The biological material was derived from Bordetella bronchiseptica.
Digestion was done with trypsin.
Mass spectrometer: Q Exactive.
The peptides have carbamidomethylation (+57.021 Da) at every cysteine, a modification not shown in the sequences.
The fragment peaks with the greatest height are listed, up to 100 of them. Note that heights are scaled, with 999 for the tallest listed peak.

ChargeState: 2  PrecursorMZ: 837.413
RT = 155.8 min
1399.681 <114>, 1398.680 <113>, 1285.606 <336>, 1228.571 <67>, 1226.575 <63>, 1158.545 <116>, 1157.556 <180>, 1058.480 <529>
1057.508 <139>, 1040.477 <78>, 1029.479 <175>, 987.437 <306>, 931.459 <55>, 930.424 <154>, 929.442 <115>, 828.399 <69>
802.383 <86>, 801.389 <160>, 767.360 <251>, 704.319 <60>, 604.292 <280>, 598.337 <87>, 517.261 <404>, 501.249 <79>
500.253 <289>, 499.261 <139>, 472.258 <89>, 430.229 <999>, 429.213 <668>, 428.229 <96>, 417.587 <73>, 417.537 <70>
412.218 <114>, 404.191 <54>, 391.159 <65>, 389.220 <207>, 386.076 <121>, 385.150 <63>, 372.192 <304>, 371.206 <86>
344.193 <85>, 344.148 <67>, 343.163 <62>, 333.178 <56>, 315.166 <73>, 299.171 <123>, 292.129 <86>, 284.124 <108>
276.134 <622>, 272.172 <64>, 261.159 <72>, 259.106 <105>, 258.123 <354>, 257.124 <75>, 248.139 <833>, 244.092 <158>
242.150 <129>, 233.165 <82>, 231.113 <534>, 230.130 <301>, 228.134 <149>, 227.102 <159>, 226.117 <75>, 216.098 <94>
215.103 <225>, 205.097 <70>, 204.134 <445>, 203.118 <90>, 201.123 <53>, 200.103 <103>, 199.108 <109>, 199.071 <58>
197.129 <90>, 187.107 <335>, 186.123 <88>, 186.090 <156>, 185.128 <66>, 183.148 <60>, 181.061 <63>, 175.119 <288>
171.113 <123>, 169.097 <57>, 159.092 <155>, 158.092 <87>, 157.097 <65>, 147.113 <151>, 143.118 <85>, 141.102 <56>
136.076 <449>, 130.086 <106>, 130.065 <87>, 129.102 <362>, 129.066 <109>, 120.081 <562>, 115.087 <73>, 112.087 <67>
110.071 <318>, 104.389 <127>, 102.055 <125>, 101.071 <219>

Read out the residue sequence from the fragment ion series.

A precursor at m/z 837.413 with charge 2+ means a neutral mass of 1672.811 Da.

y ladder from the C-terminus, baseline water + proton = 19.018:
y1 147.113: +128.095 = K
y2 204.134: +57.021 = G
y3 333.178: +129.044 = E
y4 430.229: +97.051 = P
y5 517.261: +87.032 = S
y6 604.292: +87.031 = S
y7 767.360: +163.068 = Y
y8 930.424: +163.064 = Y
y9 987.437: +57.013 = G
y10 1058.480: +71.043 = A
y12 1228.571: +170.091 = possibly A + V, or G + L/I (order not shown)
y13 1285.606: +57.035 = G
y14 1398.680: +113.074 = L/I
Taking the last y ion from MH+ leaves 275.14 = possibly F + Q, or K + M(+15.99) (order not shown)

b series, N-terminal end first, starting from the mass of a proton (1.007):
b2 276.134: +275.127 = possibly F + Q, or K + M(+15.99) (order not shown)
b3 389.220: +113.086 = L/I
b? 1157.556: +768.336 = a gap, left open

The steps fix [275.127 Da]LG[170.091 Da]AGYYSSPEGK, where a mass stands for residues that they leave open. L stands for leucine or isoleucine, which have the same mass.

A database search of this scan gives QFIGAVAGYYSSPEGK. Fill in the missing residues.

The gap of 275.127 is QF, calculated 275.127.
The gap of 170.091 is AV, calculated 170.106.
The whole peptide comes to 1672.810 Da, against 1672.811 measured.

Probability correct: 99%
Peak assignments:
* 430.229 = y4
* 248.139 = a2
* 429.213 = b4-NH3
* 276.134 = b2
* 120.081 = imm F
* 1058.480 = y10
* 136.076 = imm Y
* 204.134 = y2
* 517.261 = y5
* 129.102 = y1-H2O
* 258.123 = b2-H2O
* 1285.606 = y13
* 187.107 = y2-NH3
* 987.437 = y9
* 372.192 = b3-NH3
* 500.253 = b5-NH3
* 604.292 = y6
* 767.360 = y7
* 101.071 = a1
* 389.220 = b3
* 1157.556 = b11
* 227.102 = internal PE
* 930.424 = y8
* 147.113 = y1
* 228.134 = internal GAV
* 499.261 = b5-H2O
* 242.150 = internal IGA
* 102.055 = imm E
* 171.113 = internal IG
* 299.171 = internal GAVA
* 1399.681 = y14 iso1
* 412.218 = y4-H2O
* 1398.680 = y14
* 129.066 = internal GA
* 199.108 = internal PE-CO
* 284.124 = internal PEG
* 130.086 = y1-NH3
* 259.106 = b2-NH3
* 428.229 = b4-H2O
* 186.123 = y2-H2O
* 598.337 = b6-H2O
* 371.206 = b3-H2O
* 292.129 = internal AGY
* 143.118 = internal IG-CO
* 233.165 = internal FI-CO
* 1040.477 = y10-H2O
* 315.166 = y3-H2O
* 261.159 = internal FI
* 828.399 = p-H2O 2+
* 1228.571 = y12
* 1226.575 = b12-H2O
* 333.178 = y3